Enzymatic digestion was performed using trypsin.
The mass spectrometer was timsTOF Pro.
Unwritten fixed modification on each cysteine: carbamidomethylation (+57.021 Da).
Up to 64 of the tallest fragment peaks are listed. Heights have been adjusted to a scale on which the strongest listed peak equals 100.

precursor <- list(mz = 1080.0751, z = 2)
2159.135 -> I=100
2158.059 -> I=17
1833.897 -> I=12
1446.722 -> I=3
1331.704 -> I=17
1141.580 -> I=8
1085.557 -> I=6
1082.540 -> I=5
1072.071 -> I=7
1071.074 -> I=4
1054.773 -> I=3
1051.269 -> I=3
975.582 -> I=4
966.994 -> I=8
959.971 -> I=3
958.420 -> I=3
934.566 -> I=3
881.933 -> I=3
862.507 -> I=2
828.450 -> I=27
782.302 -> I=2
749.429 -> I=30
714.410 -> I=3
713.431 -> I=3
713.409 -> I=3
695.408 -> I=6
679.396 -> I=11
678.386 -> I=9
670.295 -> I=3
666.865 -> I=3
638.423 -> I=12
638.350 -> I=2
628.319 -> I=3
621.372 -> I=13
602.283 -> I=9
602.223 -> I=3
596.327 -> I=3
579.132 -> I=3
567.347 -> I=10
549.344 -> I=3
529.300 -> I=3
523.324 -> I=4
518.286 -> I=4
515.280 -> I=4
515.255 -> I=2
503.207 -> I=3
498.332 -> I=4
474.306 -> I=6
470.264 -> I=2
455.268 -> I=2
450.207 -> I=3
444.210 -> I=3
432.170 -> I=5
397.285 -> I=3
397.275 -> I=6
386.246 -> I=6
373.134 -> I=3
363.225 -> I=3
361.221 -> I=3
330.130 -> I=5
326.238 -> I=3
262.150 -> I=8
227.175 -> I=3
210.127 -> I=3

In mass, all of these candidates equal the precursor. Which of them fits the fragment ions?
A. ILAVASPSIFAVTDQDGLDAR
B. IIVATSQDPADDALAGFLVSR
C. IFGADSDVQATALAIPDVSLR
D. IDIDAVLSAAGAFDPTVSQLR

It is B, IIVATSQDPADDALAGFLVSR. A count of matched b and y ions gives 4 for A, 18 for B, 2 for C and 0 for D.

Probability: 99%
Annotated peaks: 227.175 [b2], 262.150 [y2], 326.238 [b3], 361.221 [y3], 373.134 [int. ADDA], 397.285 [b4], 432.170 [int. TSQD], 474.306 [y4], 498.332 [b5], 567.347 [b6-18], 621.372 [y5], 678.386 [y6], 695.408 [b7-18], 713.409 [b7], 749.429 [y7], 828.450 [b8], 862.507 [y8], 881.933 [y17^2], 966.994 [y19^2], 1071.074 [precursor-18^2], 1331.704 [y13], 1446.722 [y14], 1833.897 [y18], 2159.135 [precursor]